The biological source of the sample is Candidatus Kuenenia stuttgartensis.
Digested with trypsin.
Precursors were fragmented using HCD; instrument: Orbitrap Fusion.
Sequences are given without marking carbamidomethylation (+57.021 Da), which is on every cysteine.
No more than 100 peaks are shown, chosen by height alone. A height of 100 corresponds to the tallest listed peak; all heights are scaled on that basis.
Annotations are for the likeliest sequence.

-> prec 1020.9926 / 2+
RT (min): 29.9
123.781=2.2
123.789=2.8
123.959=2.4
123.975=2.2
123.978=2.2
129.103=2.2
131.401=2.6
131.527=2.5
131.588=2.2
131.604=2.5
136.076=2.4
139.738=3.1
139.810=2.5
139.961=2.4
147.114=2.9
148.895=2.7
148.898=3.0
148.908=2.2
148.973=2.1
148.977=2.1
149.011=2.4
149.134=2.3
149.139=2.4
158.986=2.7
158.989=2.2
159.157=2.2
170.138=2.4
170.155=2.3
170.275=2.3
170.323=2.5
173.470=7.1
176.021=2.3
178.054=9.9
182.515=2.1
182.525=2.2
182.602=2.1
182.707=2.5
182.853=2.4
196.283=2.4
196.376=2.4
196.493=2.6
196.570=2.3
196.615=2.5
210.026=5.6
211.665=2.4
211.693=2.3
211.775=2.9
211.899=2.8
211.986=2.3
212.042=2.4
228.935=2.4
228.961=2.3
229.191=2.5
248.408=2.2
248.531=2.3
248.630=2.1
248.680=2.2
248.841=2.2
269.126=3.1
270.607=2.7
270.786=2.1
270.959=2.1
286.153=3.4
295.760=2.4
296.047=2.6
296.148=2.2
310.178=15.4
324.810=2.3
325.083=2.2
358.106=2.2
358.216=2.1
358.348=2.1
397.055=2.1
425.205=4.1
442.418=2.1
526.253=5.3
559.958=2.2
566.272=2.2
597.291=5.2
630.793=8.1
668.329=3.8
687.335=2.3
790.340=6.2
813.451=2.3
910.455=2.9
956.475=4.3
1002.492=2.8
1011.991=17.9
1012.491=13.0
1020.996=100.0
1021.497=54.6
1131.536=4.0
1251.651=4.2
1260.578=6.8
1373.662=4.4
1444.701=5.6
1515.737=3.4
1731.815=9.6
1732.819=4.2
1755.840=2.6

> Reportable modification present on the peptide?
No modification to report.

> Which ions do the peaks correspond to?
y1 +K = 147.114; y2 +Y = 310.178; y3 +D = 425.205; y4 +T = 526.253; y5 +A = 597.291; y6 +A = 668.329; y8 +EL = 910.455; y11 +VLE = 1251.651; y15 = 1755.840; y16++ +R = 956.475; b2 +ER = 286.153; b6 = 790.340; b8 +VL = 1002.492; b9 +E = 1131.536; b9++ = 566.272; b10 +E = 1260.578; b10++ = 630.793; b11 +L = 1373.662; b11++ = 687.335; b12 +A = 1444.701; b13 +A = 1515.737; b15 +TD = 1731.815; y1-H2O = 129.103; b2-NH3 = 269.126; p-H2O++ = 1011.991; p++ = 1020.996; Imm-Y = 136.076; p-H2O++ M+1 = 1012.491; p++ M+1 = 1021.497; b15 M+1 = 1732.819

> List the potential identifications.
ERPYEDVLEELAATDYK, probability 0.99